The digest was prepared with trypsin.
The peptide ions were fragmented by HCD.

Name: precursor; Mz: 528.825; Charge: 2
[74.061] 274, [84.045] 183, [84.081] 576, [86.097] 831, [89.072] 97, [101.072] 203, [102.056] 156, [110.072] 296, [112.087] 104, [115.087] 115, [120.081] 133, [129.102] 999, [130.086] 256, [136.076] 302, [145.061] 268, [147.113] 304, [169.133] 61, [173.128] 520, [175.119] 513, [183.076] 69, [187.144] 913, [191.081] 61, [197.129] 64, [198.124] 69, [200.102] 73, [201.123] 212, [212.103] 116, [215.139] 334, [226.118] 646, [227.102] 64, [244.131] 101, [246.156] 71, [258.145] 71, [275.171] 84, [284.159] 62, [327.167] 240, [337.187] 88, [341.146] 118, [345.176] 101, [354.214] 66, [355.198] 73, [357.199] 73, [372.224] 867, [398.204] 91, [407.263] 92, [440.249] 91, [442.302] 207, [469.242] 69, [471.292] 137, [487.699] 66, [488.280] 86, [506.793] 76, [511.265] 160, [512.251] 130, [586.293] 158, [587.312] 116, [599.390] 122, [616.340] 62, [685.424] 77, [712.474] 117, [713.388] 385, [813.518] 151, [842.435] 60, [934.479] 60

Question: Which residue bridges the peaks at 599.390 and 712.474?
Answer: Peak-to-peak difference 113.084; matches leucine or isoleucine (L/I), residue mass 113.084.

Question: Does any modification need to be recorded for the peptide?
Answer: Yes, it is modified: carbamylation on the N-terminus.

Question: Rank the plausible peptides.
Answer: (carb)-TVTIKVPQK
ID confidence: 99%
Could also be: n/a

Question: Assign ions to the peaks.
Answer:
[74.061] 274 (immonium T), [84.045] 183 (immonium Q-NH3), [84.081] 576 (immonium K-NH3), [86.097] 831 (immonium L/I), [89.072] 97 (unknown), [101.072] 203 (immonium Q), [102.056] 156 (unknown), [110.072] 296 (unknown), [112.087] 104 (unknown), [115.087] 115 (unknown), [120.081] 133 (unknown), [129.102] 999 (y1-H2O), [130.086] 256 (y1-NH3), [136.076] 302 (unknown), [145.061] 268 (b1), [147.113] 304 (y1), [169.133] 61 (unknown), [173.128] 520 (unknown), [175.119] 513 (unknown), [183.076] 69 (unknown), [187.144] 913 (unknown), [191.081] 61 (unknown), [197.129] 64 (unknown), [198.124] 69 (unknown), [200.102] 73 (unknown), [201.123] 212 (unknown), [212.103] 116 (unknown), [215.139] 334 (unknown), [226.118] 646 (b2-H2O), [227.102] 64 (unknown), [244.131] 101 (b2), [246.156] 71 (unknown), [258.145] 71 (y2-NH3), [275.171] 84 (y2), [284.159] 62 (unknown), [327.167] 240 (b3-H2O), [337.187] 88 (unknown), [341.146] 118 (unknown), [345.176] 101 (b3), [354.214] 66 (y3-H2O), [355.198] 73 (y3-NH3), [357.199] 73 (unknown), [372.224] 867 (y3), [398.204] 91 (unknown), [407.263] 92 (y7++), [440.249] 91 (b4-H2O), [442.302] 207 (int. VTIK), [469.242] 69 (unknown), [471.292] 137 (y4), [487.699] 66 (unknown), [488.280] 86 (unknown), [506.793] 76 (unknown), [511.265] 160 (unknown), [512.251] 130 (unknown), [586.293] 158 (unknown), [587.312] 116 (unknown), [599.390] 122 (y5), [616.340] 62 (unknown), [685.424] 77 (b6), [712.474] 117 (y6), [713.388] 385 (unknown), [813.518] 151 (y7), [842.435] 60 (unknown), [934.479] 60 (unknown)

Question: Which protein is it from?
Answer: Aldehyde dehydrogenase X, mitochondrial (ALDH1B1, P30837), residues 507 to 515.

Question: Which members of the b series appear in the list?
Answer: b1, b2, b3 and b6.

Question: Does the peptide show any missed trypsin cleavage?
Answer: No cut occurred after K5, so the count is 1.